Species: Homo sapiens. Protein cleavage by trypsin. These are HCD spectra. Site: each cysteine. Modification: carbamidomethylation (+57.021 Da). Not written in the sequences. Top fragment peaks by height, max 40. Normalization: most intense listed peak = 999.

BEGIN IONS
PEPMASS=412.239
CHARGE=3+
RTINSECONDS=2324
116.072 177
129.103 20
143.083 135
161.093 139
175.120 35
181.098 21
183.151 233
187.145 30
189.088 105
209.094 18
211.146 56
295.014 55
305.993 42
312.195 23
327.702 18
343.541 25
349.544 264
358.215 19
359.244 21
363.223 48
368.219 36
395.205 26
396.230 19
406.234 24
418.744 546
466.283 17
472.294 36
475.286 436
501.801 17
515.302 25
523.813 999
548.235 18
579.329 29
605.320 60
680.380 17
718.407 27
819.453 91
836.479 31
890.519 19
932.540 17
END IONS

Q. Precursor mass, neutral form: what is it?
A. The m/z less the proton mass (1.00728), all multiplied by 3, is 1233.695 Da.

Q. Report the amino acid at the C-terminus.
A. R = arginine.

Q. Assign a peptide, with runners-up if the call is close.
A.
1. STPITIARYGR (prob. 99%)

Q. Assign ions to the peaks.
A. y1 = 175.120, y3 = 395.205, y6++ = 368.219, y7 = 836.479, y7++ = 418.744, y8++ = 475.286, y9++ = 523.813, y9+++ = 349.544, b2 = 189.088, y5-NH3 = 605.320, y6-NH3 = 718.407, y7-NH3 = 819.453, y8-NH3 = 932.540, y8-H2O++ = 466.283, y9-NH3++ = 515.302, a2 = 161.093, p-H2O+++ = 406.234, int PI-CO = 183.151, int PI = 211.146, int TPI = 312.195